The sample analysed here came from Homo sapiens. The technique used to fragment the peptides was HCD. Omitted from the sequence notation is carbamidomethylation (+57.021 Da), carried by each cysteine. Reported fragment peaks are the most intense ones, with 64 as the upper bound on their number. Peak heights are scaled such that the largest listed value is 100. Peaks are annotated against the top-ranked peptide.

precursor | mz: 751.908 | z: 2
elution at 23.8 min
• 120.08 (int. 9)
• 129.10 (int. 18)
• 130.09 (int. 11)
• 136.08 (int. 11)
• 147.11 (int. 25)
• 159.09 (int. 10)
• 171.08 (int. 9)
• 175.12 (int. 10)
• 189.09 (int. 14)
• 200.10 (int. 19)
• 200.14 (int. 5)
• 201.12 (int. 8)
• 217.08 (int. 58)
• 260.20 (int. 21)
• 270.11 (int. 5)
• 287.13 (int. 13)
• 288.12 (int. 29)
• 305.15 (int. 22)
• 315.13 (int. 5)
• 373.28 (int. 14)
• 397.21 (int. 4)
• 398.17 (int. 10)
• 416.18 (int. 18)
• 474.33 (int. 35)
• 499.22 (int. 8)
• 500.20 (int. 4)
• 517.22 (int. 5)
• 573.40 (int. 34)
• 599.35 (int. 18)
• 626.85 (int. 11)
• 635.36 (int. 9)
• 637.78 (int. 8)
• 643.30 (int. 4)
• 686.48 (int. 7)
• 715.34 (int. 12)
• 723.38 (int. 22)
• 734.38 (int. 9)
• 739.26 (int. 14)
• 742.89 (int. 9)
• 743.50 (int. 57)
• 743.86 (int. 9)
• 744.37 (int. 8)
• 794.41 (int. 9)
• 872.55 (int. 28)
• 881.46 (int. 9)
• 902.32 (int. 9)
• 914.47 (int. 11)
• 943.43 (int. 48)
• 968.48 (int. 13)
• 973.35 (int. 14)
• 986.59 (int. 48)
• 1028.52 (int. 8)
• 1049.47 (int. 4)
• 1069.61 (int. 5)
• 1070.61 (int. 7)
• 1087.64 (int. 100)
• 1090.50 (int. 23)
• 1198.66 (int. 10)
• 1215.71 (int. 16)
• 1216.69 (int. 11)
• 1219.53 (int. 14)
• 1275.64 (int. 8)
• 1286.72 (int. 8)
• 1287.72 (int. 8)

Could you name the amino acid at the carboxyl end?
The residue is lysine (K).

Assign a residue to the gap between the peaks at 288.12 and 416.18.
With a residue mass of 128.06, glutamine (Q) matches the gap of 128.06.

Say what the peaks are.
129.10 [y1-H2O], 130.09 [y1-NH3], 147.11 [y1], 189.09 [a2], 200.10 [int AQ], 201.12 [int VT], 217.08 [b2], 260.20 [y2], 270.11 [b3-H2O], 288.12 [b3], 315.13 [int DAQ], 373.28 [y3], 398.17 [b4-H2O], 416.18 [b4], 474.33 [y4], 499.22 [b5-H2O], 500.20 [b5-NH3], 517.22 [b5], 573.40 [y5], 599.35 [y11-H2O^2], 686.48 [y6], 743.50 [y7], 872.55 [y8], 986.59 [y9], 1070.61 [y10-NH3], 1087.64 [y10], 1198.66 [y11-NH3], 1286.72 [y12], 1287.72 [y12 13C]

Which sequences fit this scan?
TDAQTNEGIVTLIK (confidence 0.99)

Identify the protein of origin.
Desmoglein-2 (DSG2, Q14126), residues 325 to 338.